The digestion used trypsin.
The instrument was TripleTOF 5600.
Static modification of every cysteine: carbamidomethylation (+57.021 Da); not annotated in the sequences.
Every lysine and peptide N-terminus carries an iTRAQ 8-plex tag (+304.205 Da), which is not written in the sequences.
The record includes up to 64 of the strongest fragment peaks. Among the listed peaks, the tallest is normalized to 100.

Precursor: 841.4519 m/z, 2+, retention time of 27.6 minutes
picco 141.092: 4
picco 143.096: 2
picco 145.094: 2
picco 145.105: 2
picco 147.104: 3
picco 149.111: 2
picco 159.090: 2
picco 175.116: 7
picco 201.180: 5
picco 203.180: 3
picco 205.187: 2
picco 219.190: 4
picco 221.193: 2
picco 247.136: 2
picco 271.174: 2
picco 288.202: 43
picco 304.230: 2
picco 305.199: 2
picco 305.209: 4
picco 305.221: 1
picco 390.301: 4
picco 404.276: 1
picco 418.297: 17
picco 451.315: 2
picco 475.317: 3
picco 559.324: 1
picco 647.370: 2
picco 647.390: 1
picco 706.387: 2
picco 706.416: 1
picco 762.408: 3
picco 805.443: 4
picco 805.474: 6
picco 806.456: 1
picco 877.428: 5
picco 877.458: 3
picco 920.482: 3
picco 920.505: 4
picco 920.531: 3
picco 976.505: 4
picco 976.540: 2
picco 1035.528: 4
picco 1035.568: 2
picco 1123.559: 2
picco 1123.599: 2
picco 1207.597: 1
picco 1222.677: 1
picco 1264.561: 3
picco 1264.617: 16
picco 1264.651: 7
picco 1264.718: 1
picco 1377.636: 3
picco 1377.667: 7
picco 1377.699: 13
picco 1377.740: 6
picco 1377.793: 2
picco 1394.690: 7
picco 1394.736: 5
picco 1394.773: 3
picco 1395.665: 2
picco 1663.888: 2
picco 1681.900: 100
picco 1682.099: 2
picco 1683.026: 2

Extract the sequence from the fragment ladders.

For the precursor at m/z 841.4519 in charge state 2+, the neutral mass is 1680.889 Da.

y ladder, read from the C-terminal end, beginning with water plus a proton (19.018):
y1 175.116: +156.098 = R
y2 288.202: +113.086 = L/I
y(n) 559.324: +271.122 = maybe D + R; order not shown
y(n) 706.387: +147.063 = F
y(n) 805.443: +99.056 = V
y(n) 920.482: +115.039 = D
y(n) 1035.528: +115.046 = D
Delta (MH+ - last y): 646.37 = maybe R + W, after taking off the terminal +304.21; order not shown

From a start of one proton (1.007), the b ions read from the N-terminal end:
b1 418.297: +417.290 = L/I with the terminal +304.21
b2 475.317: +57.020 = G
b4 647.370: +172.053 = maybe D + G; order not shown
b5 762.408: +115.038 = D
b6 877.428: +115.020 = D
b7 976.505: +99.077 = V
b8 1123.559: +147.054 = F
b(n) 1394.690: +271.131 = maybe D + R; order not shown
Last b -> MH+ - H2O (whole peptide): 269.20 = maybe L/I + R; order not shown

Result: LG<gap 172.053>DDVF<gap 271.131>LR, incomplete where a mass is shown. L is written for L/I.

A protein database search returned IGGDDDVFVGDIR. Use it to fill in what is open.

172.053: GD, 172.048 by calculation
271.131: VGD, 271.117 by calculation
The peptide's calculated mass is 1680.863 Da.

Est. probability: 99%
Matched peaks:
288.202: y(2)
418.297: b(1)
1394.690: b(11)
175.116: y(1)
877.428: b(6)
805.443: y(7)
390.301: a(1)
976.505: b(7)
1035.528: y(9)
920.482: y(8)
1264.561: y(12)
762.408: b(5)
475.317: b(2)
271.174: y(2)-NH3
706.387: y(6)
647.370: b(4)
1123.559: b(8)
559.324: y(5)